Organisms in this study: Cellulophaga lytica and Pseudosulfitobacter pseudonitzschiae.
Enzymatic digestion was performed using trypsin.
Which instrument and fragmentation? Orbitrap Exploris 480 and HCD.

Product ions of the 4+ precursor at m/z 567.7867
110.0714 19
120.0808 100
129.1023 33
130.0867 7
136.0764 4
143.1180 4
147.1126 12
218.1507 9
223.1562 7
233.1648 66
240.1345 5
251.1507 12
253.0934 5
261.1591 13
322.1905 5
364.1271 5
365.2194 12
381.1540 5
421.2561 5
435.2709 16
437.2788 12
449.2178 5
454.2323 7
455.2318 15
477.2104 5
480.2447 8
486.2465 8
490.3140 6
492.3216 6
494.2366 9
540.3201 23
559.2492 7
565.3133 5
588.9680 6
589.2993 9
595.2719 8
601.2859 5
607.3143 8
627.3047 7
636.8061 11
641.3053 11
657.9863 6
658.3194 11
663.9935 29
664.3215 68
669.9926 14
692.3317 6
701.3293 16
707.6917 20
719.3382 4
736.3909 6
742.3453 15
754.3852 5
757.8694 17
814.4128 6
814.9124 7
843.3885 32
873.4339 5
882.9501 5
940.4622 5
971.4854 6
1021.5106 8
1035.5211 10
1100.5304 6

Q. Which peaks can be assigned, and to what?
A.
- 147.1126: y1 +K
- 218.1507: y2 +A
- 365.2194: y3 +F
- 480.2447: y4 +D
- 595.2719: y5 +D
- 742.3453: y6 +F
- 843.3885: y7 +T
- 971.4854: y8 +K
- 486.2465: y8 2+
- 1100.5304: y9 +E
- 601.2859: y10 2+ +T
- 636.8061: y11 2+ +A
- 701.3293: y12 2+ +E
- 757.8694: y13 2+ +I
- 814.4128: y14 2+ +I
- 882.9501: y15 2+ +H
- 588.9680: y15 3+
- 940.4622: y16 2+ +D
- 627.3047: y16 3+
- 669.9926: y17 3+ +Q
- 707.6917: y18 3+ +I
- 261.1591: b2 +FI
- 641.3053: b5 +QDH
- 754.3852: b6 +I
- 129.1023: y1-H2O
- 130.0867: y1-NH3
- 692.3317: y12-H2O 2+
- 736.3909: b6-H2O
- 233.1648: a2
- 223.1562: internal HI-CO
- 251.1507: internal HI
- 253.0934: internal DH
- 381.1540: internal QDH
- 494.2366: internal IQDH
- 110.0714: imm. H
- 120.0808: imm. F
- 589.2993: y15 3+ 13C
- 814.9124: y14 2+ 13C

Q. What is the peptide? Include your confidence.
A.
1) FIQDHIIEATEKTFDDFAK: firm, 99%

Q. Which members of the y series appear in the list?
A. y1, y2, y3, y4, y5, y6, y7, y8, y9, y10, y11, y12, y13, y14, y15, y16, y17 and y18.

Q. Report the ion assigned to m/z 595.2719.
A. m/z 595.2719 represents y5, namely the last 5 residues (DDFAK), charge 1+.